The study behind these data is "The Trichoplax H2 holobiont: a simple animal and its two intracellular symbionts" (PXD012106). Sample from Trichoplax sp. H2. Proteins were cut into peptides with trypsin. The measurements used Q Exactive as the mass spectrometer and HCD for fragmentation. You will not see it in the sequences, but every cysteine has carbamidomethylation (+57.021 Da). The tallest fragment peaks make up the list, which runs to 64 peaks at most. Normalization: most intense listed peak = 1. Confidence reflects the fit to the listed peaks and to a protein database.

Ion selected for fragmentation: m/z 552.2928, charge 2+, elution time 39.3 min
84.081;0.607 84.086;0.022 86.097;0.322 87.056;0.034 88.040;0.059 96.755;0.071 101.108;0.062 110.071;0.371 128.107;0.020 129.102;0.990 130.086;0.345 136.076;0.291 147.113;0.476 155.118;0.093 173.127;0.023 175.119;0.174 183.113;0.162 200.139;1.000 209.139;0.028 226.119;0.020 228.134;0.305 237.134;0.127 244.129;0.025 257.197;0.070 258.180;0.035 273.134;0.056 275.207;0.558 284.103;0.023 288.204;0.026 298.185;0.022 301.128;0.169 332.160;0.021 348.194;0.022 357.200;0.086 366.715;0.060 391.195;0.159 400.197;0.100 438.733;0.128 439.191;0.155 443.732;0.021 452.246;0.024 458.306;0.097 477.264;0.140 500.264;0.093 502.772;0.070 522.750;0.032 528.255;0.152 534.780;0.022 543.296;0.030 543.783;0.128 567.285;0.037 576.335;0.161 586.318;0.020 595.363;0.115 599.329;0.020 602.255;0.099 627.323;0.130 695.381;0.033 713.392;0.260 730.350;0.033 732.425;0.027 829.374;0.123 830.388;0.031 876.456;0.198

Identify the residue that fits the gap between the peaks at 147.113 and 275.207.
Subtraction gives 128.094, which matches the residue mass of lysine (K) (128.095).

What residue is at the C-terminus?
The residue is lysine (K).

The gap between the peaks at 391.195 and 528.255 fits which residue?
With a residue mass of 137.059, histidine (H) matches the gap of 137.060.

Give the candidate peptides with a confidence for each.
NLYHVSDKK [0.90]

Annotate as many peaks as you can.
84.081: imm. K-NH3
86.097: imm. L/I
87.056: a(1)+
88.040: imm. D
101.108: imm. K
110.071: imm. H
129.102: y(1)-H2O+
130.086: y(1)-NH3+
136.076: imm. Y
147.113: y(1)+
200.139: a(2)+
209.139: int. HV-CO
228.134: b(2)+
237.134: int. HV
244.129: int. DK
257.197: y(2)-H2O+
258.180: y(2)-NH3+
273.134: int. YH-CO
275.207: y(2)+
301.128: int. YH
348.194: y(6)-H2O++
357.200: y(6)++
391.195: b(3)+
400.197: int. YHV
438.733: y(7)++
439.191: int. HVSD
477.264: y(4)+
500.264: a(4)+
528.255: b(4)+
543.783: parent-NH3++
576.335: y(5)+
599.329: a(5)+
627.323: b(5)+
695.381: y(6)-H2O+
713.392: y(6)+
829.374: b(7)+
876.456: y(7)+

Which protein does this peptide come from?
GST C-terminal domain-containing protein (TRIADDRAFT_56970, B3RX26, Trichoplax adhaerens), residues 277 to 285.